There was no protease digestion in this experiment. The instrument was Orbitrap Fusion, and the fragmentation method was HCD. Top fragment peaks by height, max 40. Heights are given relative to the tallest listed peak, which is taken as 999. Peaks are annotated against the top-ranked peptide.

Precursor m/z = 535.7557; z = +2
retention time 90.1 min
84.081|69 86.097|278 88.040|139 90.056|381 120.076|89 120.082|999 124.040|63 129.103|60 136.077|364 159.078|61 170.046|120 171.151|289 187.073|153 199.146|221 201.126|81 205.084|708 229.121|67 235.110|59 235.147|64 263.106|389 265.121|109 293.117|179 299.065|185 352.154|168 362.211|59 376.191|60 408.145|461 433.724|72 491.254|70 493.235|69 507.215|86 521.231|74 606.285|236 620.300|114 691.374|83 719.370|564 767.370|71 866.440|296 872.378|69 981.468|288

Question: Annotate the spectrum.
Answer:
- 90.056: y1
- 205.084: y2
- 352.154: y3
- 872.378: y7
- 199.146: b2
- 362.211: b3
- 491.254: b4
- 606.285: b5
- 719.370: b6
- 866.440: b7
- 981.468: b8
- 187.073: y2-H2O
- 171.151: a2
- 691.374: a6
- 201.126: int(DI-CO)
- 229.121: int(DI)
- 235.110: int(FD-CO)
- 263.106: int(FD)
- 265.121: int(YE-CO)
- 293.117: int(YE)
- 376.191: int(DIF)
- 408.145: int(YED)
- 507.215: int(VYED)
- 521.231: int(YEDI)
- 86.097: L/I immonium
- 88.040: D immonium
- 120.082: F immonium
- 136.077: Y immonium

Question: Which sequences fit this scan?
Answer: {"VVYEDIFDA": "99%"}

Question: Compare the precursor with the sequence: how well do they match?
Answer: Using the theoretical m/z of 535.7557, one obtains an error of +0.1 ppm.